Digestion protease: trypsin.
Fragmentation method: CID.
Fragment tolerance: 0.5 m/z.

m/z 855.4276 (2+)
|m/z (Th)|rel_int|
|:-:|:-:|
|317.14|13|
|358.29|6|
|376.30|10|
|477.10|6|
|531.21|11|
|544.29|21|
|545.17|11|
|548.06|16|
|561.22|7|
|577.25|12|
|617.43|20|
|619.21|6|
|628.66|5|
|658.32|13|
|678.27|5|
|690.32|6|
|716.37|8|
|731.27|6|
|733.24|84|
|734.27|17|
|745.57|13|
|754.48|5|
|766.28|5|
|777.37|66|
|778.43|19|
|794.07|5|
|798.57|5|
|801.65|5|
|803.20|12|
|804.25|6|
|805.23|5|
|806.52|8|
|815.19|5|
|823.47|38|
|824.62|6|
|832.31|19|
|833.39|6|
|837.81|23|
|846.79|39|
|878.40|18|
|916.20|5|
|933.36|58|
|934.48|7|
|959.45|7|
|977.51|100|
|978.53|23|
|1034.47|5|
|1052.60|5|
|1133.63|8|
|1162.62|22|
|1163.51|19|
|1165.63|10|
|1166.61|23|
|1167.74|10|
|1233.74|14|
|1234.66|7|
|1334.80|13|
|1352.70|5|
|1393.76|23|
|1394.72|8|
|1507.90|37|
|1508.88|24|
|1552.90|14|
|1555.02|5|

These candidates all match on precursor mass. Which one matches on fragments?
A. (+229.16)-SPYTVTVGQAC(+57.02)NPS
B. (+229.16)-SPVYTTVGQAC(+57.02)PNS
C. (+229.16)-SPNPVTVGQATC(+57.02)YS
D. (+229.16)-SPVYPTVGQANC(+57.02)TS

A, sequence (+229.16)-SPYTVTVGQAC(+57.02)NPS. Matched b and y fragment ions: 17 for A, 13 for B, 2 for C and 3 for D.

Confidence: fairly high
Peak labels: y_4 at 477.10; y_5 at 548.06; y_7 at 733.24; y_8 at 832.31; y_9 at 933.36; b_3 at 577.25; b_4 at 678.27; b_5 at 777.37; b_6 at 878.40; b_7 at 977.51; b_8 at 1034.47; b_9 at 1162.62; b_10 at 1233.74; b_12 at 1507.90; y_5-17 at 531.21; b_7-18 at 959.45; y_3 or b_1 at 317.14; b_11 or y_13 at 1393.76; p-18(2+) at 846.79; y_7 13C at 734.27; b_5 13C at 778.43; y_8 13C at 833.39; y_9 13C at 934.48; b_7 13C at 978.53; b_9 13C at 1163.51; b_10 13C at 1234.66; b_12 13C at 1508.88